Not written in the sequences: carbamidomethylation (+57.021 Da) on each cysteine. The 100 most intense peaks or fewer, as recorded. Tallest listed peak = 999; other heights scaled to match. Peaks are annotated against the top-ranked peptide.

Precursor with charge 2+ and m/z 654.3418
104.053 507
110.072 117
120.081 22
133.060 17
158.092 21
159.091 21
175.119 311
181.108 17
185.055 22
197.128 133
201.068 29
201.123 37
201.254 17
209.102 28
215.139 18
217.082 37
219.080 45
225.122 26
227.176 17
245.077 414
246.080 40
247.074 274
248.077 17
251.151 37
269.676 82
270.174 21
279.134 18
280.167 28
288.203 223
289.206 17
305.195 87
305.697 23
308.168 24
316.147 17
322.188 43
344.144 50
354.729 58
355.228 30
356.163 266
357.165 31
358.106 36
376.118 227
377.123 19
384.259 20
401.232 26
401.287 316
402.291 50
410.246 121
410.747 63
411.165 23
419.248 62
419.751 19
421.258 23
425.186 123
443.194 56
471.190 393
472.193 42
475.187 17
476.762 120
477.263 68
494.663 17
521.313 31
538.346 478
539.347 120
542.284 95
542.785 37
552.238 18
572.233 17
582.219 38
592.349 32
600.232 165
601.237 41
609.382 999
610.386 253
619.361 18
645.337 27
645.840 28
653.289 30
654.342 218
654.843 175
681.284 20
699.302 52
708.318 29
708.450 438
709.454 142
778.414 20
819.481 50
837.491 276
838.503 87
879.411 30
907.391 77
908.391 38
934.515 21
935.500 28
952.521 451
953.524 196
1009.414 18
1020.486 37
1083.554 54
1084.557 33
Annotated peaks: y1 = 175.12, y2 = 288.20, y3 = 401.29, y4 = 538.35, y5 = 609.38, y5++ = 305.20, y6 = 708.45, y6++ = 354.73, y7 = 837.49, y7++ = 419.25, y8 = 952.52, y8++ = 476.76, y9 = 1083.55, y9++ = 542.28, b2 = 225.12, b3 = 356.16, b4 = 471.19, b5 = 600.23, b6 = 699.30, b8 = 907.39, b9 = 1020.49, y1-NH3 = 158.09, y3-NH3 = 384.26, y4-NH3 = 521.31, y5-NH3 = 592.35, y7-H2O = 819.48, y7-H2O++ = 410.25, y8-H2O = 934.52, y8-NH3 = 935.50, b5-H2O = 582.22, b6-H2O = 681.28, a2 = 197.13, a4 = 443.19, prec-H2O++ = 645.34, prec++ = 654.34, AH-CO internal = 181.11, AH internal = 209.10, DE-CO internal = 217.08, MD-CO internal = 219.08, LL internal = 227.18, DE internal = 245.08, MD internal = 247.07, HL internal = 251.15, AHL internal = 322.19, DEV internal = 344.14, MDE-H2O internal = 358.11, MDE internal = 376.12, VAHL internal = 421.26, MDEV internal = 475.19, imm. M = 104.05, imm. H = 110.07, DE internal 13C = 246.08, MD internal 13C = 248.08, y2 13C = 289.21, y5++ 13C = 305.70, y6++ 13C = 355.23, b3 13C = 357.17, MDE internal 13C = 377.12, y3 13C = 402.29, y7-H2O++ 13C = 410.75, y7++ 13C = 419.75, b4 13C = 472.19, y8++ 13C = 477.26, y4 13C = 539.35, y9++ 13C = 542.79, b5 13C = 601.24, y5 13C = 610.39, prec-H2O++ 13C = 645.84, prec++ 13C = 654.84, y6 13C = 709.45, b8 13C = 908.39, y8 13C = 953.52, y9 13C = 1084.56
Candidates, best first:
#1 [Gln->pyro-Glu]-QLMDEVAHLLR (confidence 99%)
Modified residues: cyclisation to pyroglutamate on the N-terminus
Molecular formula: C57H94N16O17S
Mass error: -1.0 ppm
Intensity explained: 92%
Bond coverage: 9 of 10
Stretches of unproven order: Q1-L2

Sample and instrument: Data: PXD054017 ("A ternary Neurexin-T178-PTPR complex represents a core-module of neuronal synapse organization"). The study covers Mus musculus and Rattus norvegicus. Sample conditions: genotype: T178B knockdown (shRNA); treatment: affinity purification with anti-PTPRS; method: Q Exactive HF-X, HCD top25. Protein digestion was performed with trypsin.